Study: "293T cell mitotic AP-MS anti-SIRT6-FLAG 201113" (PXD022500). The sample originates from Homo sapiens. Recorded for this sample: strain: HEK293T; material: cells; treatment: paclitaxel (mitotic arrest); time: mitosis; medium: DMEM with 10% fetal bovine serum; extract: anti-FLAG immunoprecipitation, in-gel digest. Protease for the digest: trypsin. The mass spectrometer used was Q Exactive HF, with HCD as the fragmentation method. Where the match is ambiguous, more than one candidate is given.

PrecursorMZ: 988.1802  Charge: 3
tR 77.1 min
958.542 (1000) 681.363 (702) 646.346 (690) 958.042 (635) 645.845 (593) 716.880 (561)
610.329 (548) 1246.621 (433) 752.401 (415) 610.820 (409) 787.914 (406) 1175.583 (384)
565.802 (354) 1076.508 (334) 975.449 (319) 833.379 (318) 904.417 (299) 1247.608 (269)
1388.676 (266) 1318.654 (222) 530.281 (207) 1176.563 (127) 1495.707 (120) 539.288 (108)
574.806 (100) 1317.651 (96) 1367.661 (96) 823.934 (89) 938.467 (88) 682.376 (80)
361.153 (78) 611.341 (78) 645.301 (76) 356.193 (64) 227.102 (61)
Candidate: H(+57.02)LLPTSGAAATAAAAAAAAAAVTAASTSYYGR (prob. 20%); alternatively (+57.02)-HLLPTSGAAATAAAAAAAAAAVTAASTSYYGR (prob. 10%)
The doubt is over which residue is modified.
Precursor neutral mass: 2961.519 Da
Annotation (top candidate):
530.28 b11-H2O^2
539.29 b11^2
565.80 b12-H2O^2
574.81 b12^2
610.33 b13^2
645.30 y5
645.85 b14^2
646.35 b14^2 isotope
681.36 b15^2
716.88 b16^2
752.40 b17^2
787.91 b18^2
833.38 y7
904.42 y8
975.45 y9
1076.51 y10
1175.58 y11
1246.62 y12
1317.65 y13
1388.68 y14